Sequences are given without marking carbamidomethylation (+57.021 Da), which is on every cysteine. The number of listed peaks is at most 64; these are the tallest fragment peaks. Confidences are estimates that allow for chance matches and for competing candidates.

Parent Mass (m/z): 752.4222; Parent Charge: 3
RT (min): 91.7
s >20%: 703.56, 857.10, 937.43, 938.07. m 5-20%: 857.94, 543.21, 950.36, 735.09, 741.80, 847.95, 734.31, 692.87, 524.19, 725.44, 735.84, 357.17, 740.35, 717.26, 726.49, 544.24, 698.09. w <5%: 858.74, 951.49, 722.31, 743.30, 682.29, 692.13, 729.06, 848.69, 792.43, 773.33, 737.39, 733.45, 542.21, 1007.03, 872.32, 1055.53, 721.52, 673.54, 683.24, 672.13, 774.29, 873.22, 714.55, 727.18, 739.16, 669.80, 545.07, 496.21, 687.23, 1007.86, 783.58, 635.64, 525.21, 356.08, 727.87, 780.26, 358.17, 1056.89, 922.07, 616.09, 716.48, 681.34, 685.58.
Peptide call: QTLAGLNPFSIQLVTEWPIK
Match confidence: good, 90%
Other candidates: none
Monoisotopic mass: 2254.2362 Da; Error: +3.8 ppm; Matched intensity: 26%; Bonds covered: 4 of 19; Observed mass: 2254.245 Da
Annotation: 357.17 = y3, 358.17 = y3 isotope, 543.21 = y4, 544.24 = y4 isotope, 692.87 = b13^2+, 741.80 = b14^2+, 773.33 = y6, 847.95 = b16-18^2+, 857.10 = b16^2+, 872.32 = y7, 950.36 = b17^2+

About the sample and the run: Cleaved with trypsin. Fragment ions were generated by CID. MS2 resolution: low (0.5 m/z tolerance).